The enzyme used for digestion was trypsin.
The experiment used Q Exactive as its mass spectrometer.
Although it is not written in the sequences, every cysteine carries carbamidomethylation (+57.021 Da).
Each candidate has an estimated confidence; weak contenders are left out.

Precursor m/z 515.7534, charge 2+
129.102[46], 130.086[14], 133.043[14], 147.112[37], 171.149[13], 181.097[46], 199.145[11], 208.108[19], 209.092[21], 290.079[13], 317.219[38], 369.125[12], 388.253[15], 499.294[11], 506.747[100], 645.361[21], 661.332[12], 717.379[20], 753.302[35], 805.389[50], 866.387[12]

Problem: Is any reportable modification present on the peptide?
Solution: Modifications to report: none.

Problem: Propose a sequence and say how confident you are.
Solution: QPCEQAGLK [confident, 99%]

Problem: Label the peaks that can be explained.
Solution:
129.10: y1-H2O
130.09: y1-NH3
133.04: imm. C(cam)
147.11: y1
208.11: b2-H2O
209.09: b2-NH3
290.08: internal-CE
317.22: y3
369.13: b3-NH3
388.25: y4
499.29: y5-NH3
506.75: precursor-H2O++
645.36: y6
753.30: b7-H2O
805.39: y7
866.39: b8-H2O

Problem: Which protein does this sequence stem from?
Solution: apyrase (ENTPD3, A0A8C0RIZ1), residues 8 to 16 (not unique: other genes encoding it, 2).